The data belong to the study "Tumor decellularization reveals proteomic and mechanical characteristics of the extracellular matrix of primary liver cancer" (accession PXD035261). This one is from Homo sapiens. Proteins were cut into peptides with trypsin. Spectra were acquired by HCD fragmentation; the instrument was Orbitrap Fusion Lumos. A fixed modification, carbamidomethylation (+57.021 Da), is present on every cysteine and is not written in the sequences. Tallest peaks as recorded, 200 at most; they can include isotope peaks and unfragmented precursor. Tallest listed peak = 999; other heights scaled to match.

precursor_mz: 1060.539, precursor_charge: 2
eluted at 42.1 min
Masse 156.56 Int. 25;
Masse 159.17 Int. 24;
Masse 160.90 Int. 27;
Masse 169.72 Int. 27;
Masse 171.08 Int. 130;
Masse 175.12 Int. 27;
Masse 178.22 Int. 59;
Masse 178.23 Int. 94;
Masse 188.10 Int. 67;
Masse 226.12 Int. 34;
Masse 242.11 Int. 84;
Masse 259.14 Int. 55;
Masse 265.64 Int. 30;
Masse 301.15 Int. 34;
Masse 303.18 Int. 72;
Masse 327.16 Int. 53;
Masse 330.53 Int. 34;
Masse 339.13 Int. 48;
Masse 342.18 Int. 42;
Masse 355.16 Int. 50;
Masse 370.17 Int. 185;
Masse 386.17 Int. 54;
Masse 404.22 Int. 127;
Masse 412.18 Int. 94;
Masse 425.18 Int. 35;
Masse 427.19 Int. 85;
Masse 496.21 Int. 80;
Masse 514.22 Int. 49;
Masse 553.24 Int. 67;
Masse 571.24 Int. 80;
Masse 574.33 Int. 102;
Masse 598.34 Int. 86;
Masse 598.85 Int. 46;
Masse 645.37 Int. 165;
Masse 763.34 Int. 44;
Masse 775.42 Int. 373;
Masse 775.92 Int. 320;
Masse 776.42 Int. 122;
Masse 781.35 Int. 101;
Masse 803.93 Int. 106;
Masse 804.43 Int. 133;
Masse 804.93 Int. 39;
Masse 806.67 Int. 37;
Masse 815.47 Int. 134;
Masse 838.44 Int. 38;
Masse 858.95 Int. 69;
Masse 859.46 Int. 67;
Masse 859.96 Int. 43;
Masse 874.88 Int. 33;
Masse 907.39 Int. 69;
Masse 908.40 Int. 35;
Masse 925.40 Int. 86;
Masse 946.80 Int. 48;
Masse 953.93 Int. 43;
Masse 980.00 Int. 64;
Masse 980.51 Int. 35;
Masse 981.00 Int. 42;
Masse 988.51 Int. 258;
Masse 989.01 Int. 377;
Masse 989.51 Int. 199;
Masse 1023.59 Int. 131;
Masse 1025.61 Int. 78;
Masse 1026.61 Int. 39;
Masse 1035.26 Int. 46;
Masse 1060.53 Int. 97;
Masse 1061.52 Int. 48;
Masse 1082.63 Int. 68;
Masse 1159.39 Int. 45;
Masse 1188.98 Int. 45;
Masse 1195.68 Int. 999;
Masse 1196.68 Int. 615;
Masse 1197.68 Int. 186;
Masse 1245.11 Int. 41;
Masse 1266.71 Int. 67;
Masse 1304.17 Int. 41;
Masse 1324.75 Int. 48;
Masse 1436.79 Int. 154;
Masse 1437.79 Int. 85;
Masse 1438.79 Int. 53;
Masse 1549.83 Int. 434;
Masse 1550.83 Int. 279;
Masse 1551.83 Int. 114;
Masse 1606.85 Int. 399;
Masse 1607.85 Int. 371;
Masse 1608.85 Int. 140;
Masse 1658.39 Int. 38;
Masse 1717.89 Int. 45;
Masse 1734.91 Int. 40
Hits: {"GSP[+15.9949]GAQGP[+15.9949]P[+15.9949]GAP[+15.9949]GPLGIAGITGAR": 0.65, "other": 0.35}
Explained peaks: 171.08 = int(P[+15.9949]G), 175.12 = y1, 242.11 = int(P[+15.9949]GA), 303.18 = y3, 355.16 = int(P[+15.9949]P[+15.9949]GA), 370.17 = int(P[+15.9949]GAQ), 386.17 = b5, 404.22 = y4, 412.18 = int(QGP[+15.9949]P[+15.9949]), 427.19 = int(P[+15.9949]GAQG), 496.21 = b6-H2O, 514.22 = b6, 553.24 = b7-H2O, 571.24 = b7, 574.33 = y6, 598.34 = y13^2, 598.85 = y13^2+i, 645.37 = y7, 775.42 = y17^2, 775.92 = y17^2+i, 776.42 = y17^2+2i, 803.93 = y18^2, 804.43 = y18^2+i, 804.93 = y18^2+2i, 815.47 = y9, 858.95 = y19-H2O^2, 859.46 = y19-H2O^2+i, 859.96 = y19-H2O^2+2i, 907.39 = b11-H2O, 908.40 = b11-H2O+i, 925.40 = b11, 980.00 = y22-NH3^2, 980.51 = y22-NH3^2+i, 988.51 = y22^2, 989.01 = y22^2+i, 989.51 = y22^2+2i, 1025.61 = y11, 1026.61 = y11+i, 1060.53 = parent^2, 1082.63 = y12, 1195.68 = y13, 1196.68 = y13+i, 1197.68 = y13+2i, 1266.71 = y14, 1436.79 = y16, 1437.79 = y16+i, 1438.79 = y16+2i, 1549.83 = y17, 1550.83 = y17+i, 1551.83 = y17+2i, 1606.85 = y18, 1607.85 = y18+i, 1608.85 = y18+2i, 1717.89 = y19-NH3, 1734.91 = y19